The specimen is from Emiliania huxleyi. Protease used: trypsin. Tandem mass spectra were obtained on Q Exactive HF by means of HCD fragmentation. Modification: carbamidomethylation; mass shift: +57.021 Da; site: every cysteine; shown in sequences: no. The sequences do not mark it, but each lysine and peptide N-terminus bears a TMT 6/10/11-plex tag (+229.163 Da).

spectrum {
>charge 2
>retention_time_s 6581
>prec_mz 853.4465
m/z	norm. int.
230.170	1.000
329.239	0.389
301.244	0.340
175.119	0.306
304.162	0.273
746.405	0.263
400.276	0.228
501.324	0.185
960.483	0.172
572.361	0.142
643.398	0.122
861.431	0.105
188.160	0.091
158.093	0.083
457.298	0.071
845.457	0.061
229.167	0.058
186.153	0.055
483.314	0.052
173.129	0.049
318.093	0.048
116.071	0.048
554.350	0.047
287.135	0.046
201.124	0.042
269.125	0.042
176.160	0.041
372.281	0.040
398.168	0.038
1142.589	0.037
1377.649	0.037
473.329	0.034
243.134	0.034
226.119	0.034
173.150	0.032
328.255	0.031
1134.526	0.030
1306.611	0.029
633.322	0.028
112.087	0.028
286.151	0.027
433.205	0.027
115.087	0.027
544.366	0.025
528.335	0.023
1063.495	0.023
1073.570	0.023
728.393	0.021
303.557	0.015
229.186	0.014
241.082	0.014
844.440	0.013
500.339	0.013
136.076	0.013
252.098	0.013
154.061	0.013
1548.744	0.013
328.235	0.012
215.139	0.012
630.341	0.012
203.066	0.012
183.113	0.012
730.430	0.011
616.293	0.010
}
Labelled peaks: 112.087 [imm(R-NH3)] | 158.093 [y1-NH3] | 173.129 [internal-LS-CO] | 175.119 [y1] | 183.113 [internal-LS-H2O] | 201.124 [internal-LS] | 203.066 [internal-SD] | 215.139 [internal-LE-CO] | 230.170 [whole tag] | 243.134 [internal-LE] | 286.151 [y2-H2O] | 287.135 [y2-NH3] | 301.244 [a1] | 304.162 [y2] | 318.093 [internal-SDD] | 329.239 [b1] | 372.281 [a2] | 400.276 [b2] | 433.205 [y3] | 473.329 [a3] | 483.314 [b3-H2O] | 501.324 [b3] | 544.366 [a4] | 554.350 [b4-H2O] | 572.361 [b4] | 616.293 [y5-NH3] | 633.322 [y5] | 643.398 [b5] | 728.393 [y6-H2O] | 730.430 [b6] | 746.405 [y6] | 844.440 [precursor-H2O^2] | 845.457 [b7] | 861.431 [y7] | 960.483 [b8] | 1063.495 [y9] | 1073.570 [b9] | 1134.526 [y10] | 1142.589 [b10-H2O] | 1306.611 [y12] | 1377.649 [y13]
Suggested sequence: VATAASDDLSLEER (very high)
Elemental formula: C68[13C]4H121N18[15N]O28
Intensity explained: 86%
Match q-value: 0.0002
Measured neutral mass: 1704.878 Da
Order not fixed by the main ion series: S10-L11